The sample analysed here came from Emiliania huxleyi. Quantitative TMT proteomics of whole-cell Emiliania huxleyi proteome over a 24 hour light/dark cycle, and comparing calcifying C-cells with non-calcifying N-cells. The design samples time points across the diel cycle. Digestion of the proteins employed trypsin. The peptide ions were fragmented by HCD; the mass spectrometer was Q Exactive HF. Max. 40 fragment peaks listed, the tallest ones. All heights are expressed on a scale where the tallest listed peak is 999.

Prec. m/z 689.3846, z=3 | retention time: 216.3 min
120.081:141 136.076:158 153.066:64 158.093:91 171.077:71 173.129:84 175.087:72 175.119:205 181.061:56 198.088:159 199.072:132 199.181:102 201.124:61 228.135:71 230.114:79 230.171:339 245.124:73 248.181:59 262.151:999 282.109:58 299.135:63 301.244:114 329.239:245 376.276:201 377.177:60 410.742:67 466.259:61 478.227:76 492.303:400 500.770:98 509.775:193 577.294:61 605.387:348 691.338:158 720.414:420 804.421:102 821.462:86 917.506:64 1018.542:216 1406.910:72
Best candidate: (tmt)-VYLDTQSLLLNVTDSR (prob. 0.99)
PTMs: a TMT 6/10/11-plex tag on the N-terminus; Elemental formula: C88[13C]4H153N22[15N]O30; Theoretical neutral mass: 2065.1258 Da; Precursor mass error: +3.0 ppm; Matched intensity: 73%; Bonds covered: 13 of 15; Residues the ladder does not order: Q6-L8
Marked peaks:
120.081 141 none
136.076 158 immonium Y
153.066 64 none
158.093 91 y1-NH3
171.077 71 none
173.129 84 internal SL-CO
175.087 72 none
175.119 205 y1
181.061 56 none
198.088 159 none
199.072 132 none
199.181 102 none
201.124 61 internal SL
228.135 71 internal LN
230.114 79 internal TQ
230.171 339 whole tag
245.124 73 y2-NH3
248.181 59 none
262.151 999 y2
282.109 58 none
299.135 63 none
301.244 114 a1
329.239 245 b1
376.276 201 none
377.177 60 y3
410.742 67 none
466.259 61 none
478.227 76 y4
492.303 400 b2
500.770 98 none
509.775 193 none
577.294 61 y5
605.387 348 b3
691.338 158 y6
720.414 420 b4
804.421 102 y7
821.462 86 b5
917.506 64 y8
1018.542 216 b7-H2O
1406.910 72 none